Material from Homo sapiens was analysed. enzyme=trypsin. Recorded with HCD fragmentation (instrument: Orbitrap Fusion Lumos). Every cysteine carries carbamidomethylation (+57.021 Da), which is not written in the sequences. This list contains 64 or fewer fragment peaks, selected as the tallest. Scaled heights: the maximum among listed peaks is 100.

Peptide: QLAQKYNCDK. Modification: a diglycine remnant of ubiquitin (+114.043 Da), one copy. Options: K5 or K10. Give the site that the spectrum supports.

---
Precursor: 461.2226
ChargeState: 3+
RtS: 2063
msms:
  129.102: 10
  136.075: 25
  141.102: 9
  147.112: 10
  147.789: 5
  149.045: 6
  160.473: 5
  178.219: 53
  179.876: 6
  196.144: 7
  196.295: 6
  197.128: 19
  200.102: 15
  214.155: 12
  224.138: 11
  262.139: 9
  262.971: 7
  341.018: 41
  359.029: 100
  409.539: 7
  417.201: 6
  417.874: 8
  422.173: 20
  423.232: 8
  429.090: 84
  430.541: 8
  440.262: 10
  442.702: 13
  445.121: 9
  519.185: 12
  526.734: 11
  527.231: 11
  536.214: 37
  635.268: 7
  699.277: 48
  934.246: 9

The modification lies on K5, hence QLAQK[GG]YNCDK. Judged by y1 at 147.112, y3 at 422.173 and y5 at 699.277, the fit is to K5 and not to K10.

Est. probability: 0.99
Explained peaks:
699.28: y5
536.21: y4
136.08: imm(Y)
422.17: y3
214.16: a2
519.19: y4-NH3
527.23: y7-NH3++ isotope
224.14: b2-H2O
526.73: y7-NH3++
129.10: y1-H2O
147.11: y1
262.14: y2
423.23: b4-H2O